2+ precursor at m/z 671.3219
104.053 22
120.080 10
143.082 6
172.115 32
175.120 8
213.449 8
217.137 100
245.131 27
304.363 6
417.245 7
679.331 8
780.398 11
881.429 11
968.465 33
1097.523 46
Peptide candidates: {"MLESTTFDELR": 0.99}
Calculated monoisotopic mass: 1340.6282 Da
Error: +0.8 ppm
Bond coverage: 7 of 10
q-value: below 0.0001
Protein: DNA-directed RNA polymerase subunit beta' (rpoC, A0AAJ5VCT3)
Location: 1-11
Precursor neutral mass: 1340.629 Da
Fragment assignments: y1 175.12 | y3 417.25 | y5 679.33 | y6 780.40 | y7 881.43 | y8 968.47 | y9 1097.52 | b2 245.13 | a2 217.14 | immonium M 104.05 | immonium F 120.08

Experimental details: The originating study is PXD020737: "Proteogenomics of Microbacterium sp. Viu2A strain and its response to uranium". Derived from Microbacterium sp. Experimental condition: strain: Viu2A. Protease: trypsin. The instrument was Q Exactive HF.